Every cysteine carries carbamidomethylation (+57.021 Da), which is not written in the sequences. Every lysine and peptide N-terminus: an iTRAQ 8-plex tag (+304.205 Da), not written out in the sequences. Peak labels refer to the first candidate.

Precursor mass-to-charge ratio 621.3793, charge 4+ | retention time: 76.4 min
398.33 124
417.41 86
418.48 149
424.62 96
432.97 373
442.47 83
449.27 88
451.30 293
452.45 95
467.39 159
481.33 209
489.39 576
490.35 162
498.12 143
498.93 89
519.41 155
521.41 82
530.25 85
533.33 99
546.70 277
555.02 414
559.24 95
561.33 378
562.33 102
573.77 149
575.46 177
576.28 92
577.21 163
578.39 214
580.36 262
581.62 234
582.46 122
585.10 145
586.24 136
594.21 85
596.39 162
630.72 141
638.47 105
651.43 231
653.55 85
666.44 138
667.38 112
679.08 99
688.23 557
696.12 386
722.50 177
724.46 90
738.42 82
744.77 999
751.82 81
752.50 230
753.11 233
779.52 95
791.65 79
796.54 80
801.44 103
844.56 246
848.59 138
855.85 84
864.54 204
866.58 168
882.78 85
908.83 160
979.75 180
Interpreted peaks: 451.30 (y(1)), 580.36 (y(2)), 651.43 (y(3)), 722.50 (y(4)), 696.12 (y(10)++), 752.50 (y(11)++), 519.41 (b(2)), 666.44 (b(3)), 779.52 (b(4)), 866.58 (b(5)), 979.75 (b(6)), 848.59 (b(5)-H2O), 418.48 (y(5)++ or b(1)), 638.47 (a(3) or y(9)++), 452.45 (y(1) 13C)
Top hit: LTFLSLLDLP[Oxidation]LTIAAEK
How sure: low
Next best: none close
Neutral mass: 2481.488 Da

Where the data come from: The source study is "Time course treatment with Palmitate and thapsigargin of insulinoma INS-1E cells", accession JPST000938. The sample was prepared from Rattus rattus. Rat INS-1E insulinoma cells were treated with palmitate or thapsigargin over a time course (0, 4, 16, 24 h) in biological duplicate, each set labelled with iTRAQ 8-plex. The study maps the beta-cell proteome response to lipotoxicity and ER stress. Sample details: material: INS-1E insulinoma cells; strain: INS-1E. Enzyme used for proteolysis: trypsin. Which instrument and fragmentation? LTQ Orbitrap Velos and CID. Expect fragment mass errors of up to 0.5 m/z.